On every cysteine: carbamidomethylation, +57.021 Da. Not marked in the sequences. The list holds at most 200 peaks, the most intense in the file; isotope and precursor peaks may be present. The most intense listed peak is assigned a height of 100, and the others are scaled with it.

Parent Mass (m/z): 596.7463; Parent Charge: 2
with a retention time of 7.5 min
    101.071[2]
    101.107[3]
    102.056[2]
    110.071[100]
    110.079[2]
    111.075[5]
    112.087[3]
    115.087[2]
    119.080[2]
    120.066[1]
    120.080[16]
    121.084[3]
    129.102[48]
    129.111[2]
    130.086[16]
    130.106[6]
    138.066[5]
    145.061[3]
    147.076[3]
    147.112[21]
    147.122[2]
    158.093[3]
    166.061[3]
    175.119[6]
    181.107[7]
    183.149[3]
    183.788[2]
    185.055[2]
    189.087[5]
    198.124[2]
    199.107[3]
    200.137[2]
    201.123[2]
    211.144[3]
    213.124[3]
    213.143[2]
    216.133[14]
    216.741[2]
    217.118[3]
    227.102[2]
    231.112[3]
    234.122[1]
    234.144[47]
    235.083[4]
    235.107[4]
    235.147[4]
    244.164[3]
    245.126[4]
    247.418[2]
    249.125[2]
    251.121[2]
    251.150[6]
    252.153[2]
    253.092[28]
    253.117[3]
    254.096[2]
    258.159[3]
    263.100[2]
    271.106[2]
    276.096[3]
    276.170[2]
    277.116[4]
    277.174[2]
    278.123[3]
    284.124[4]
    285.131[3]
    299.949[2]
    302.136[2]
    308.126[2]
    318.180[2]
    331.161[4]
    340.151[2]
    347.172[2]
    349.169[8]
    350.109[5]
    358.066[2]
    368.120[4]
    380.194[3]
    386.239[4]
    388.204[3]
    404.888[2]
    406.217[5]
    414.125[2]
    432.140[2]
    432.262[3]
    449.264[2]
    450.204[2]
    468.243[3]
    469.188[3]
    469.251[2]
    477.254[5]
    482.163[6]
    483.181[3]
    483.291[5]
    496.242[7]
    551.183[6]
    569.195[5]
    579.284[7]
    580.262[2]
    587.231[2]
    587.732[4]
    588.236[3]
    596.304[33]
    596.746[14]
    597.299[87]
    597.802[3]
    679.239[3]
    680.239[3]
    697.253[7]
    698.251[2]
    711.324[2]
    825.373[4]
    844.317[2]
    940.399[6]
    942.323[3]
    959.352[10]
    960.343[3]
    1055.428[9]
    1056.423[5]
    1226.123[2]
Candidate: HDDNSQFDSK, very high
Calculated monoisotopic mass: 1191.4792 Da; Precursor error: -1.0 ppm; Intensity explained: 57%; Cleavages seen: 9 of 9; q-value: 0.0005; Neutral mass: 1191.478 Da; Order not fixed by the main ion series: none
Peaks accounted for:
- 101.07: imm Q
- 101.11: imm K
- 110.07: imm H
- 111.08: imm H isotope
- 120.08: imm F
- 121.08: imm F isotope
- 129.10: y1-18
- 130.09: y1-17
- 130.11: y1-18 isotope
- 147.11: y1
- 216.13: y2-18
- 217.12: y2-17
- 234.14: y2
- 235.08: b2-18
- 235.11: internal-FD-28
- 235.15: y2 isotope
- 253.09: b2
- 254.10: b2 isotope
- 263.10: internal-FD
- 276.10: b5-18^2+
- 331.16: y3-18
- 349.17: y3
- 350.11: b3-18
- 368.12: b3
- 482.16: b4
- 496.24: y4
- 551.18: b5-18
- 569.20: b5
- 587.73: precursor-18^2+
- 588.24: precursor-18^2+ isotope
- 596.75: precursor^2+
- 679.24: b6-18
- 697.25: b6
- 698.25: b6 isotope
- 711.32: y6
- 825.37: y7
- 844.32: b7
- 940.40: y8
- 942.32: b8-17
- 959.35: b8
- 1055.43: y9
- 1056.42: y9 isotope

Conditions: The sample was digested using trypsin. Instrument used: Q Exactive. Fragmentation used: HCD.